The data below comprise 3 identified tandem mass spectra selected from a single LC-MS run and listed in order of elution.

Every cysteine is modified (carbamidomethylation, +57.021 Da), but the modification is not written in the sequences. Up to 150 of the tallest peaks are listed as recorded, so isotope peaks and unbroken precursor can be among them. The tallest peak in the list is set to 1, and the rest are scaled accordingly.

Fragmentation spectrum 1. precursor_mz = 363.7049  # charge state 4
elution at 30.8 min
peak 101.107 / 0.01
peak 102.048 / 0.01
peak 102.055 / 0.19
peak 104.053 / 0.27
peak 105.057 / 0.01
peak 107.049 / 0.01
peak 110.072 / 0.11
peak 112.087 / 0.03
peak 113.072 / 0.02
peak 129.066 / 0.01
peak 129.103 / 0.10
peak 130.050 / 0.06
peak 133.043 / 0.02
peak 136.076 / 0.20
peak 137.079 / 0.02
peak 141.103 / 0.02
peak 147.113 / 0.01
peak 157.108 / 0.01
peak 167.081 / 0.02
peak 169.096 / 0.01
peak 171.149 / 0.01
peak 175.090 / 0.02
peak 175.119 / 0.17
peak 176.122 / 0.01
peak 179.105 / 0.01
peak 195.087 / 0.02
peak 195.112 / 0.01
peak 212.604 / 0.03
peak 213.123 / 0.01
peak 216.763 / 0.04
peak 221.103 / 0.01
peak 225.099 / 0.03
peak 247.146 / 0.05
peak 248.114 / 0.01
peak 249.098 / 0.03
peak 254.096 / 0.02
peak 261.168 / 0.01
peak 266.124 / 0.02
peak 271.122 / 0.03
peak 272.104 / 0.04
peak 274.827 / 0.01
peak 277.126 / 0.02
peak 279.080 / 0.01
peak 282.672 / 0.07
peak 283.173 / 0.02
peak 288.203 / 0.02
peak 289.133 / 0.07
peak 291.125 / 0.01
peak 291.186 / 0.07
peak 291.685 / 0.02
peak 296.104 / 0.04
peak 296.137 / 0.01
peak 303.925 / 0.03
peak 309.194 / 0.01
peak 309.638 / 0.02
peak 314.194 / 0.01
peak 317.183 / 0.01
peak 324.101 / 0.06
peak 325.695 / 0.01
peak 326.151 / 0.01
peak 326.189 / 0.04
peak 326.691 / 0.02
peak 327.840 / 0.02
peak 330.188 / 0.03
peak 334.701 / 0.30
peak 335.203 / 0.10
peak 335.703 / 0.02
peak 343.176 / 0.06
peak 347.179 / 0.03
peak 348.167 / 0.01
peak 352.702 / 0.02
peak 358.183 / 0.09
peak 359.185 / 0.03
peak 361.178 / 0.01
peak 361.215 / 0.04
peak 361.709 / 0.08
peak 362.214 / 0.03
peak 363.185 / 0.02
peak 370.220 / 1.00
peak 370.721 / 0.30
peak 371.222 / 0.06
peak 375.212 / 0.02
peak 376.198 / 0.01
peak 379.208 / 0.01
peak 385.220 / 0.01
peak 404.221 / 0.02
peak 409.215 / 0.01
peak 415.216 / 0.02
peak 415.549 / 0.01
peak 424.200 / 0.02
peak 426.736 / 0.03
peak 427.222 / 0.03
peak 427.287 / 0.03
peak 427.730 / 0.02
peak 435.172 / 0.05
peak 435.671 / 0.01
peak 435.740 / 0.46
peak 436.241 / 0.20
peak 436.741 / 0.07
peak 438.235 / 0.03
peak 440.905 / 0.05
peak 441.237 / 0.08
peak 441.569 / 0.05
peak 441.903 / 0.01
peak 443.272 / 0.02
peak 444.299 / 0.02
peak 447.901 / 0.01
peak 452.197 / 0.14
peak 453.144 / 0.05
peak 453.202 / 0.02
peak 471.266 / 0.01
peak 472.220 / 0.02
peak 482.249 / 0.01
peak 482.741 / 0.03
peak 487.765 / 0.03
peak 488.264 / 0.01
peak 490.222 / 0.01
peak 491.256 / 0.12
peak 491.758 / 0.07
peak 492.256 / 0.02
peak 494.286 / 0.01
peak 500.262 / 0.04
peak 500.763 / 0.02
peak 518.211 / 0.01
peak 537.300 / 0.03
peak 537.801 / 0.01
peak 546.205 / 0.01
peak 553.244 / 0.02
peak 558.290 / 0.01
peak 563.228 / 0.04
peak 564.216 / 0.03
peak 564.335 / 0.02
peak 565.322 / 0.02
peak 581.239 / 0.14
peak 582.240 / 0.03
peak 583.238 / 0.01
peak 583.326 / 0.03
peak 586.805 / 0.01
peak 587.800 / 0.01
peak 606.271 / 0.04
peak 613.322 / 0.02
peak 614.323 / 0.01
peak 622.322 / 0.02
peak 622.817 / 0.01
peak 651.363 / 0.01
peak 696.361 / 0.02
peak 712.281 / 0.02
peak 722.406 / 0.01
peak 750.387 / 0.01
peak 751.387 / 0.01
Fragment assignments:
- 147.113: y1
- 438.235: y7²⁺
- 487.765: y8²⁺
- 537.300: y9²⁺
- 404.221: y10³⁺
- 379.208: b3
- 129.103: y1-H2O
- 101.107: imm(K)
- 102.055: imm(E)
- 110.072: imm(H)
- 112.087: imm(R-NH3)
- 488.264: y8²⁺+i
- 537.801: y9²⁺+i
Possible identities:
* IQHVVESVRQEK, 90%
Likely co-fragmented peptide: RGGSLPAGHQVHGHMLR/5 at m/z 362.79, with y1 175.119, y2 288.203, b4 358.183, b5 471.266, y5 613.322, y6 750.387

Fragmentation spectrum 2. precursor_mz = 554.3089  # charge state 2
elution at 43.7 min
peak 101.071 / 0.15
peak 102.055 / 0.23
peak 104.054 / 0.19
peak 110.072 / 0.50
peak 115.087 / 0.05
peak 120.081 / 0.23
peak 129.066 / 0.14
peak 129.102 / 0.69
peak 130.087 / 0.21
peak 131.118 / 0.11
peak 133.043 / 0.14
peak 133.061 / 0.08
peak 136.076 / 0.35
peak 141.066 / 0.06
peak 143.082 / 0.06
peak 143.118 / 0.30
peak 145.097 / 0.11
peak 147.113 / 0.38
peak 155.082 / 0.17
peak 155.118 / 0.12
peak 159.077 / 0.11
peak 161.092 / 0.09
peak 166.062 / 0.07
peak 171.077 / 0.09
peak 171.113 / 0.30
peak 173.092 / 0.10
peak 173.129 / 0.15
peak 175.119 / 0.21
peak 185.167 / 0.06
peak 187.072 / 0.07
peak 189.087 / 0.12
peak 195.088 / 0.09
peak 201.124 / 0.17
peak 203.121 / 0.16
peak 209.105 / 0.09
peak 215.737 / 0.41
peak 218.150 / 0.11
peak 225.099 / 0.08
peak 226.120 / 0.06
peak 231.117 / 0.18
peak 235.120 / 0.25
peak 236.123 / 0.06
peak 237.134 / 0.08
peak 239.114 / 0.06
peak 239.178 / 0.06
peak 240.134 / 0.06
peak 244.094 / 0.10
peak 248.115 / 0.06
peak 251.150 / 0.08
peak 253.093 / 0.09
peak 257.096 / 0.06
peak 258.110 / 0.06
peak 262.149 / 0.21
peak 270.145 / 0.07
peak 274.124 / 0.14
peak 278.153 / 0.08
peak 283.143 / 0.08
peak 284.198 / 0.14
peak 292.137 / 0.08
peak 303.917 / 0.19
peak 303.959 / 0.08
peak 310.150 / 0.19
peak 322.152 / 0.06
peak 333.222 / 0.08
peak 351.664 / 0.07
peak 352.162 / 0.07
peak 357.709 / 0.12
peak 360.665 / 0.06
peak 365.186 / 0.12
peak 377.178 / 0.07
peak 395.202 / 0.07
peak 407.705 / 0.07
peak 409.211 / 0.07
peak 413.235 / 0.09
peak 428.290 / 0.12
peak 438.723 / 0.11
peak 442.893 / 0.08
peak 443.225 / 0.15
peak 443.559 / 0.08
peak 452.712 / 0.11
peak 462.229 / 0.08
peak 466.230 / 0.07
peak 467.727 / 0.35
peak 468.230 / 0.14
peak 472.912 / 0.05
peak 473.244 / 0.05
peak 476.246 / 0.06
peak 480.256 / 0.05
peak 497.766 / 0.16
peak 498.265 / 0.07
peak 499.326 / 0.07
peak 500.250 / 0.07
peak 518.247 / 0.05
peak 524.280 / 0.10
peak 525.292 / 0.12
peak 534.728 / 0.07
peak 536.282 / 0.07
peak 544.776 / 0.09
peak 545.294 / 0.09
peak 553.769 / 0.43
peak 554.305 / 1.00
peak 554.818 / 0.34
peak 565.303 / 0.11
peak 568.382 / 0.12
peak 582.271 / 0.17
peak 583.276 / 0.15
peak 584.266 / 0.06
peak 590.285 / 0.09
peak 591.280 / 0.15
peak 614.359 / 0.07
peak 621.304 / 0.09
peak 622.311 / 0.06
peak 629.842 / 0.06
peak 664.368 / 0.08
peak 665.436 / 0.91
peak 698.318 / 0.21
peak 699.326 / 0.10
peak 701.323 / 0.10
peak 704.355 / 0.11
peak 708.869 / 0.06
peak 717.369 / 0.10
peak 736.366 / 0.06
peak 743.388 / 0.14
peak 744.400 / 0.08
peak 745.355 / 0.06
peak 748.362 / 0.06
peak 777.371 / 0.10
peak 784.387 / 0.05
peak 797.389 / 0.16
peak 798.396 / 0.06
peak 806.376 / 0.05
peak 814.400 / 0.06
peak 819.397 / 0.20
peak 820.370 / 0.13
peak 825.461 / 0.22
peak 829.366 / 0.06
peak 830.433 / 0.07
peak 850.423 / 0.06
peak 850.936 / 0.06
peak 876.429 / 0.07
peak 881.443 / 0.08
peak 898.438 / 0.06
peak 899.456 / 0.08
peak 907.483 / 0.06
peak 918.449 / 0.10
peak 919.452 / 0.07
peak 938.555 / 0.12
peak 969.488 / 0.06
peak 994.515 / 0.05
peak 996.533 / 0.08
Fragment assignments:
- 147.113: y1
- 278.153: y2
- 365.186: y3
- 466.230: y4
- 565.303: y5
- 664.368: y6
- 497.766: y9²⁺
- 201.124: b2
- 129.102: y1-H2O
- 130.087: y1-NH3
- 173.129: a2
- 554.305: parent²⁺
- 104.054: imm(M)
- 498.265: y9²⁺+i
Possible identities:
* LSDKVVTSMK, 90%
Likely co-fragmented peptide: AVLCPPPVKK/2 at m/z 554.83, with b2 171.113, b3 284.198, y5 568.382, y6 665.436, y7 825.461, y8 938.555

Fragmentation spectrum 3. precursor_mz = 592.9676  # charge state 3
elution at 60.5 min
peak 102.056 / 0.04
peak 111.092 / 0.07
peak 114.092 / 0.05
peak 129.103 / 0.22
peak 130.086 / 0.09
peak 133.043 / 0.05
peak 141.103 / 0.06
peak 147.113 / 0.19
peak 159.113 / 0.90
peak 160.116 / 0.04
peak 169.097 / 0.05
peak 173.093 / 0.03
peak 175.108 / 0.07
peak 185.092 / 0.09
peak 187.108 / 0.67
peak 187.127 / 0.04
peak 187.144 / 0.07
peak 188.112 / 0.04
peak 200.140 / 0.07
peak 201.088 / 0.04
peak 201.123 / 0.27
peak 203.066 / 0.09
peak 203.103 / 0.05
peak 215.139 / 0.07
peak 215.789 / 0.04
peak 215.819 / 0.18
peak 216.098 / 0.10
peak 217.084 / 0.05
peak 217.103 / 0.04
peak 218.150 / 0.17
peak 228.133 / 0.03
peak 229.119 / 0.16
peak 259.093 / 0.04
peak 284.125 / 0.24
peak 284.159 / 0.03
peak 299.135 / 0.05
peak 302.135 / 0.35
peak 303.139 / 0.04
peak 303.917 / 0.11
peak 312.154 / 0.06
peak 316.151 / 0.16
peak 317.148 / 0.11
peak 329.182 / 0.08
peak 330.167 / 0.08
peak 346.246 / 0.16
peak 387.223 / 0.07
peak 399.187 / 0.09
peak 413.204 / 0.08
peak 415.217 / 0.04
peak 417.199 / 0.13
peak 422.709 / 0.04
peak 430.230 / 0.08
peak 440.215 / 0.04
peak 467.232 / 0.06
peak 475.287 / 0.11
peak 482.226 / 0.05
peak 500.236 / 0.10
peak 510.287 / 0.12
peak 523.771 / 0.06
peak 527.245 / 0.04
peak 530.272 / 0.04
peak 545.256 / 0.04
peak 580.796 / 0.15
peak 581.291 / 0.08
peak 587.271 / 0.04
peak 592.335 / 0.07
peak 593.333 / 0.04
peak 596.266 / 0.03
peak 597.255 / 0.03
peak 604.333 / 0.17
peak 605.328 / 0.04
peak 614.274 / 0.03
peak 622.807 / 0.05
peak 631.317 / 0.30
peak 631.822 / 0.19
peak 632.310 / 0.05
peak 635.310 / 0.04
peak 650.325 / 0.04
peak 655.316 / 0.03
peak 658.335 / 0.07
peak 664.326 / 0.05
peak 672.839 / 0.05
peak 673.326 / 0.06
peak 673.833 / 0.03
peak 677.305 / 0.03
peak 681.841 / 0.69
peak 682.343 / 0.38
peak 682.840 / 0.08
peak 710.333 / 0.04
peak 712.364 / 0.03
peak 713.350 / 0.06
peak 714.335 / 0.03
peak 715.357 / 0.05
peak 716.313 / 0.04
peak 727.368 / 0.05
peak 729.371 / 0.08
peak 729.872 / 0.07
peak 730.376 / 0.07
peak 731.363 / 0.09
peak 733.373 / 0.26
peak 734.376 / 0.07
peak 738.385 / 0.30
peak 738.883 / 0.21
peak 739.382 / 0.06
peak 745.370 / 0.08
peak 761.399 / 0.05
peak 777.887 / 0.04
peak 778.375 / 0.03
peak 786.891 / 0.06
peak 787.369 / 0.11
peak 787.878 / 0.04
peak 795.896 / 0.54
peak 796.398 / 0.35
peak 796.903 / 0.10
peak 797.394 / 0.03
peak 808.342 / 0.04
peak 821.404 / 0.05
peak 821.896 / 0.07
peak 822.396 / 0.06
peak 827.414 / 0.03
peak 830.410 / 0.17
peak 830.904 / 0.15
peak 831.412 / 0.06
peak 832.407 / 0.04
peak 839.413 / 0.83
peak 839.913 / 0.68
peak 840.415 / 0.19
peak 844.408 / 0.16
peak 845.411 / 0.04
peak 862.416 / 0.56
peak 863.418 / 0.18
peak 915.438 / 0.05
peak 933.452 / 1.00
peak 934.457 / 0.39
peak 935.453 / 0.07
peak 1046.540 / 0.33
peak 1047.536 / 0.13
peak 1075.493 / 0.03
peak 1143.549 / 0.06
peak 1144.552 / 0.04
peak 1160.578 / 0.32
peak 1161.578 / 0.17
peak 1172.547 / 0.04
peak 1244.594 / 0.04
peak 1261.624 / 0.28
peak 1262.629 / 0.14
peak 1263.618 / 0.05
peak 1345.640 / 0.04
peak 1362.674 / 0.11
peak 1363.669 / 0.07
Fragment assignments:
- 147.113: y1
- 218.150: y2
- 346.246: y3
- 475.287: y4
- 604.333: y5
- 733.373: y6
- 862.416: y7
- 933.452: y8
- 467.232: y8²⁺
- 1046.540: y9
- 523.771: y9²⁺
- 1160.578: y10
- 580.796: y10²⁺
- 1261.624: y11
- 631.317: y11²⁺
- 1362.674: y12
- 681.841: y12²⁺
- 738.385: y13²⁺
- 795.896: y14²⁺
- 839.413: y15²⁺
- 187.108: b2
- 302.135: b3
- 415.217: b4
- 731.363: b7
- 129.103: y1-H2O
- 130.086: y1-NH3
- 200.140: y2-H2O
- 201.123: y2-NH3
- 715.357: y6-H2O
- 844.408: y7-H2O
- 422.709: y7-H2O²⁺
- 915.438: y8-H2O
- 1143.549: y10-NH3
- 1244.594: y11-NH3
- 622.807: y11-NH3²⁺
- 1345.640: y12-NH3
- 672.839: y12-H2O²⁺
- 673.326: y12-NH3²⁺
- 729.371: y13-H2O²⁺
- 786.891: y14-H2O²⁺
- 830.410: y15-H2O²⁺
- 169.097: b2-H2O
- 284.125: b3-H2O
- 713.350: b7-H2O
- 714.335: b7-NH3
- 827.414: b8-NH3
- 159.113: a2
- 387.223: a4
- 173.093: AE-CO internal
- 175.108: TT-CO internal
- 185.092: TT-H2O internal
- 187.144: LT-CO internal
- 201.088: AE internal
- 203.066: SD internal
- 203.103: TT internal
- 215.139: LT internal
- 216.098: TN internal
- 228.133: NL internal
- 229.119: DL internal
- 259.093: EE internal
- 299.135: TTN-H2O internal
- 312.154: DLT-H2O internal
- 316.151: SDL internal
- 317.148: TTN internal
- 329.182: TNL internal
- 330.167: DLT internal
- 417.199: SDLT internal
- 430.230: LTTN internal
- 102.056: imm(E)
- 160.116: a2+i
- 188.112: b2+i
- 303.139: b3+i
- 631.822: y11²⁺+i
- 673.833: y12-NH3²⁺+i
- 682.343: y12²⁺+i
- 682.840: y12²⁺+2i
- 729.872: y13-H2O²⁺+i
- 730.376: y13-H2O²⁺+2i
- 734.376: y6+i
- 738.883: y13²⁺+i
- 739.382: y13²⁺+2i
- 796.398: y14²⁺+i
- 796.903: y14²⁺+2i
- 839.913: y15²⁺+i
- 840.415: y15²⁺+2i
- 845.411: y7-H2O+i
- 863.418: y7+i
- 934.457: y8+i
- 935.453: y8+2i
- 1047.536: y9+i
- 1144.552: y10-NH3+i
- 1161.578: y10+i
- 1262.629: y11+i
- 1363.669: y12+i
Possible identities:
* VSDLTTNLAEEEEKAK, 99%

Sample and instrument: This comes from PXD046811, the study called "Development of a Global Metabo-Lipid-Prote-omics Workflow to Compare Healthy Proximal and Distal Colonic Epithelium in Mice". Taxon: Mus musculus. The sample: genotype: wild type; health: healthy. The enzyme used for digestion was trypsin. MS instrument: Q Exactive HF-X | fragmentation: HCD.